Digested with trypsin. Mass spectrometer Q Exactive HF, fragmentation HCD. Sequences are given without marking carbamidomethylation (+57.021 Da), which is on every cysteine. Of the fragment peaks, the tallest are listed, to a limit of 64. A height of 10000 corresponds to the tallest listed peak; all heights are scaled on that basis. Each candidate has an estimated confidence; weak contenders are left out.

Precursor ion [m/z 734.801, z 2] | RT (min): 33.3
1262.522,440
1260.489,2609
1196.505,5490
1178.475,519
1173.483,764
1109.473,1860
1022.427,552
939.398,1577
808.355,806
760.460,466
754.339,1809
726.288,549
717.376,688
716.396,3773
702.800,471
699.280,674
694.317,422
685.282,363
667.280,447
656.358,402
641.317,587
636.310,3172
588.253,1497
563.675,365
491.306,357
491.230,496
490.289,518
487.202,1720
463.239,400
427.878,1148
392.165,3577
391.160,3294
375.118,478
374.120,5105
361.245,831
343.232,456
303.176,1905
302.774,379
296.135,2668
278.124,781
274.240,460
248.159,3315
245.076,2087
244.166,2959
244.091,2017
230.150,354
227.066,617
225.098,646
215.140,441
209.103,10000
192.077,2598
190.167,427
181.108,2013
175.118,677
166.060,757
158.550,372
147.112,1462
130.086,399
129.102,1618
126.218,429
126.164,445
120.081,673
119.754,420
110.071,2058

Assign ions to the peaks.
209.103: b(2)+
1196.505: y(11)-CH4SO+
636.310: y(5)+
296.135: b(3)+
1260.489: y(11)+
110.071: H immonium
181.108: a(2)+
303.176: y(2)+
1109.473: y(10)-CH4SO+
939.398: y(8)+
808.355: y(7)+
278.124: b(3)-H2O+
175.118: y(1)+
699.280: y(12)++
120.081: F immonium
1022.427: y(9)-CH4SO+
726.288: precursor-NH3++
702.800: precursor-CH4SO++
667.280: y(12)-CH4SO++

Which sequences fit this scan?
AHSSM[Oxidation]MGDGFEQR
Confidence in the match: 0.98
Other contenders: none